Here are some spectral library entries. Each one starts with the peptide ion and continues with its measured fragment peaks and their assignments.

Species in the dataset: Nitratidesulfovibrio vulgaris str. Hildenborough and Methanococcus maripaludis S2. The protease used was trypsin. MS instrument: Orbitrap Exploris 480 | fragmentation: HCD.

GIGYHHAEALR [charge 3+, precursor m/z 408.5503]
[110.072, 34] H immonium,[112.088, 1] R-NH3 immonium,[129.103, 4],[136.076, 3] Y immonium,[138.067, 2],[143.108, 2]
[143.118, 100] a2,[147.114, 3],[158.093, 2] y1-NH3,[166.062, 2],[171.113, 9] b2,[175.120, 11] y1
[193.098, 6],[199.181, 2],[209.104, 1] int(HA),[247.132, 2] int(HH-CO),[251.151, 3],[258.099, 2]
[262.615, 4],[275.125, 5] int(HH),[288.204, 2] y2,[301.132, 3] int(YH),[319.157, 6],[330.159, 1]
[340.141, 15],[348.695, 20] y6²⁺,[351.848, 3] y9³⁺,[358.152, 19] int(GYH),[359.242, 8] y3,[370.532, 4]
[389.543, 1] y10³⁺,[392.196, 2],[396.871, 2],[399.700, 4],[402.248, 3],[417.224, 41] y7²⁺
[467.217, 6],[473.285, 5],[481.238, 2],[486.768, 2],[488.285, 11] y4,[495.212, 5] int(GYHH)
[498.756, 4] y8²⁺,[509.748, 11],[518.261, 3] y9-H2O²⁺,[524.227, 2],[527.190, 1],[527.267, 72] y9²⁺
[555.297, 12],[559.323, 39] y5,[559.437, 1],[566.246, 3],[586.368, 2],[588.323, 1]
[589.326, 3],[637.314, 3],[679.359, 2] y6-NH3,[687.339, 2],[695.292, 2],[696.382, 64] y6
[698.398, 1],[766.333, 2],[833.440, 6] y7,[879.408, 1]
Estimated confidence: 99%